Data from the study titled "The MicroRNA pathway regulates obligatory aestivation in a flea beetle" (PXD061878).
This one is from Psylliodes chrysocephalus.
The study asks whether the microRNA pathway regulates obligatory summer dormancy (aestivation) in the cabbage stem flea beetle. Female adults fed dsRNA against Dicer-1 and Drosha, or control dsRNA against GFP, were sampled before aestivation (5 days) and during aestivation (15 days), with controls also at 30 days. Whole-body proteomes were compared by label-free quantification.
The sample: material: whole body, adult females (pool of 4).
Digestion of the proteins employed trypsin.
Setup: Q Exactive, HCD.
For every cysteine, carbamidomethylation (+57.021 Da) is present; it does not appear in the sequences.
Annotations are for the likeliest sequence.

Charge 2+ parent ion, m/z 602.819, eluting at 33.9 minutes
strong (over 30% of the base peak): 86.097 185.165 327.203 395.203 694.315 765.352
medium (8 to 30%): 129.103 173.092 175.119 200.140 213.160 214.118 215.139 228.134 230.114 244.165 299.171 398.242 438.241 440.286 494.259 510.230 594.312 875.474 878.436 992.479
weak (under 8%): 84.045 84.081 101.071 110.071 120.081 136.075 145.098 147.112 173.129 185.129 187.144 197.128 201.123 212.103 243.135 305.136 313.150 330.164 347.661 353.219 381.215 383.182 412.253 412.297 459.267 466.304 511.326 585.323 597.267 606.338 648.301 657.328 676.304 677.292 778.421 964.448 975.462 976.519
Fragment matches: 175.119 y1; 395.203 y3; 510.230 y4; 597.267 y5; 694.315 y6; 347.661 y6++; 765.352 y7; 383.182 y7++; 878.436 y8; 992.479 y9; 213.160 b2; 327.203 b3; 440.286 b4; 511.326 b5; 676.304 y6-H2O; 677.292 y6-NH3; 185.165 a2; 594.312 prec-NH3++; 185.129 int LA; 200.140 int NL-CO; 214.118 int VN; 228.134 int NL; 299.171 int NLA; 398.242 int VNLA; 86.097 Imm-L/I; 136.075 Imm-Y
Candidate: LVNLAPSN(deam)GYR 0.99
PTMs: deamidation on N8; Elemental formula: C53H85N15O17; Explained intensity: 70%; Backbone bonds with an ion: 8 of 10; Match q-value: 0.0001; Species: Psylliodes chrysocephalus